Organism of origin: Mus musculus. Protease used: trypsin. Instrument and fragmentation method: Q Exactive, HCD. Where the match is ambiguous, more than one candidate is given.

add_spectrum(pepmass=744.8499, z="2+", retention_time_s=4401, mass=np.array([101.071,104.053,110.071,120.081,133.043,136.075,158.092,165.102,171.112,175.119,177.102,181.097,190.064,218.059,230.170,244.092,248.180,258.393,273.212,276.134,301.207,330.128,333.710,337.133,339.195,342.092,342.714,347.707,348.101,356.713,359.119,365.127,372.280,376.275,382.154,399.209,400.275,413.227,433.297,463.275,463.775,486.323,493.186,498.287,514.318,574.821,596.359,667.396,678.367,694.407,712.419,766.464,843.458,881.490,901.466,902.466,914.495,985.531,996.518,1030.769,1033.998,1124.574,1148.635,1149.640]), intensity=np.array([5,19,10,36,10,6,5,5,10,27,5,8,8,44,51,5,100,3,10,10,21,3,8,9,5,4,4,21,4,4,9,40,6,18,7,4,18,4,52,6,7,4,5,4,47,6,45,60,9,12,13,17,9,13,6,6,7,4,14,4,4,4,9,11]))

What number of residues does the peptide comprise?
11 amino acid residues.

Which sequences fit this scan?
C(+57.02)GFQDDVAYGK(+229.16)
How sure: 99%
Alternatives: none

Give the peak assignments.
imm Q = 101.071; imm F = 120.081; a1 = 133.043; imm Y = 136.075; VA internal = 171.112; a2 = 190.064; b2 = 218.059; cleaved tag = 230.170; QD internal = 244.092; FQ internal = 276.134; DDV internal = 330.128; a3 = 337.133; QDD internal = 359.119; b3 = 365.127; y1 = 376.275; y2 = 433.297; b4 = 493.186; y3 = 596.359; y4 = 667.396; y5 = 766.464; y6 = 881.490; y7 = 996.518; y8 = 1124.574